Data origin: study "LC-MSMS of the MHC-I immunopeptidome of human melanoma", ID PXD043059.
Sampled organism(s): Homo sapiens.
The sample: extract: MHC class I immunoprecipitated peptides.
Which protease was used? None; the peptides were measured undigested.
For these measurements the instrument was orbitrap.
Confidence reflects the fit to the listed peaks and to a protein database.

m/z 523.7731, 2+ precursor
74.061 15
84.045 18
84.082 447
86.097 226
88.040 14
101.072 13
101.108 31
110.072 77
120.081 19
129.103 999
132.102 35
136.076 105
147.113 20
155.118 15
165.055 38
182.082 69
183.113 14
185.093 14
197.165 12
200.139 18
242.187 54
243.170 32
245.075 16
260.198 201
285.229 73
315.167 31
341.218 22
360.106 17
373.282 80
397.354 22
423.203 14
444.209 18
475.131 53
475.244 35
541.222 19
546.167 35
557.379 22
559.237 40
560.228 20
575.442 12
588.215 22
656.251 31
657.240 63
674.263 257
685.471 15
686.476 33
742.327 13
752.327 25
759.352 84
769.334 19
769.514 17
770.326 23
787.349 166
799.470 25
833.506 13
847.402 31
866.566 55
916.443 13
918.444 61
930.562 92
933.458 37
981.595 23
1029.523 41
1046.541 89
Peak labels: 132.102 [y1], 260.198 [y2], 373.282 [y3], 847.402 [y7], 918.444 [y8], 200.139 [b2], 315.167 [b3], 444.209 [b4], 559.237 [b5], 674.263 [b6], 787.349 [b7], 242.187 [y2-H2O], 243.170 [y2-NH3], 183.113 [b2-NH3], 541.222 [b5-H2O], 656.251 [b6-H2O], 657.240 [b6-NH3], 769.334 [b7-H2O], 770.326 [b7-NH3], 101.108 [a1], 759.352 [a7], 1046.541 [prec], 360.106 [internal DED], 475.131 [internal DEDD], 84.045 [immonium E-H2O], 84.082 [immonium K-NH3], 86.097 [immonium L/I], 88.040 [immonium D]
First choice: KADEDDIKL 0.99
Chemical formula: C44H75N11O18 | Error: +2.4 ppm | Share of listed intensity explained: 51% | Bond coverage: 8 of 8 | Protein match: Mitoguardin 1 (MIGA1, Q8NAN2) | Observed mass: 1045.532 Da | Residues the ladder does not order: none